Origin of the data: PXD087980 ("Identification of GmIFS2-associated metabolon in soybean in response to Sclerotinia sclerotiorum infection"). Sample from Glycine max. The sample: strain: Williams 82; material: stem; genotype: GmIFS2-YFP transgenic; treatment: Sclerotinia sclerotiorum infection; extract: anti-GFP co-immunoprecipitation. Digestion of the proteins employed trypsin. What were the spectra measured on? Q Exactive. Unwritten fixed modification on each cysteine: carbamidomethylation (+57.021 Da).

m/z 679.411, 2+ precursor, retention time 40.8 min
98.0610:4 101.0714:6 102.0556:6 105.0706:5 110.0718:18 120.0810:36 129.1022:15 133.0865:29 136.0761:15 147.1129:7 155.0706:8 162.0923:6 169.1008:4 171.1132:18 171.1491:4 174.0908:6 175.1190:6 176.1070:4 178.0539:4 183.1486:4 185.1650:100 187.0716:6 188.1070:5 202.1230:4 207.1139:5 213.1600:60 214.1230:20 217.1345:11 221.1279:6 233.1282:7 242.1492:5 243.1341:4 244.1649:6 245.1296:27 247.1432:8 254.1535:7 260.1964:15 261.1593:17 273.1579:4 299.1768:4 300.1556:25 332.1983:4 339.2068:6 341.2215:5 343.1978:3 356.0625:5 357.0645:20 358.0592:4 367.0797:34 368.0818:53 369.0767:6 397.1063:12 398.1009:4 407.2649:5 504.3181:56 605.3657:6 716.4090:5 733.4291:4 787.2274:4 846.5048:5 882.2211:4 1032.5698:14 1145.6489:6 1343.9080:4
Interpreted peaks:
Imm-Q	101.0714
Imm-E	102.0556
Imm-F	120.0810
y1-18	129.1022
y1	147.1129
a2	185.1650
b2	213.1600
y2	260.1964
int LGE	300.1556
int LQT	343.1978
y3	407.2649
y4	504.3181
y5	605.3657
y6	733.4291
y7	846.5048
y9	1032.5698
y10	1145.6489
Matches: {"IVLGELQTPFIK": "99%"}
Bonds covered: 9 of 11
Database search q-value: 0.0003
Observed mass: 1356.807 Da
Residues the ladder does not order: I1-V2, G4-E5